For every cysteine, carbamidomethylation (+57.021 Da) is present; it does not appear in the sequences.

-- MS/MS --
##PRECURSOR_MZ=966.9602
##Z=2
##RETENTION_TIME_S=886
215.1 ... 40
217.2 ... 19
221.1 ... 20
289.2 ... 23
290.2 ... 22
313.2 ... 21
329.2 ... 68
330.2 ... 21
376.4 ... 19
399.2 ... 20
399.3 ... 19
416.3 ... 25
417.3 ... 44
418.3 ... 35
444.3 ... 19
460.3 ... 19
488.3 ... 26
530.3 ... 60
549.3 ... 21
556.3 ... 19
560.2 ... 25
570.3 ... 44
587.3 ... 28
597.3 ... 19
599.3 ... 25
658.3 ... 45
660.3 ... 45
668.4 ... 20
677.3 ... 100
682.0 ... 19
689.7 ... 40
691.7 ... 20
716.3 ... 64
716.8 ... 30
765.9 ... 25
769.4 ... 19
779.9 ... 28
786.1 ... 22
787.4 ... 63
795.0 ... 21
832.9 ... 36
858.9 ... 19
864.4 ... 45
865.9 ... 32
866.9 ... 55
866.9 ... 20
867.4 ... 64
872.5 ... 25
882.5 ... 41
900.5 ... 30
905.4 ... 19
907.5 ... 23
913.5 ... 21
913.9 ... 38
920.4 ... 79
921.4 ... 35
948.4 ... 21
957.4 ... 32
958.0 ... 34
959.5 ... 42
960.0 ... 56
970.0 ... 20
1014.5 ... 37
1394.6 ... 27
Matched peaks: y2 +NR = 289.2, y3 +Q = 417.3, y5 +EM = 677.3, y7 +DQ = 920.4, y14++ = 866.9, b3 +SIQ = 329.2, b5 +NS = 530.3, b6 +Q = 658.3, b7 +E = 787.4, b8 +L = 900.5, y3-H2O = 399.2, y5-NH3 = 660.3, b7-H2O = 769.4, b8-H2O = 882.5, a8 = 872.5, p-H2O++ = 958.0, y7 M+1 = 921.4
Best hit: SIQNSQELIDQEMQNR
Probability: 99%
Calculated mass: 1931.9007 Da; Share of listed intensity explained: 37%; Bond coverage: 10 of 15; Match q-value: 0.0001; Measured neutral mass: 1931.906 Da; Order not fixed by the main ion series: S1-I2, N4-S5, D10-Q11, E12-M13, N15-R16

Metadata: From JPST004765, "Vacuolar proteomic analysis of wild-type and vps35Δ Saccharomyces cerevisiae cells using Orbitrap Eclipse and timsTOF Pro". Organism: Saccharomyces cerevisiae. Sample details: strain: BY4741; material: isolated vacuoles; genotype: vps35 deletion; time: stationary phase. Protease: trypsin. Fragment masses are of low resolution, good to about 0.5 m/z.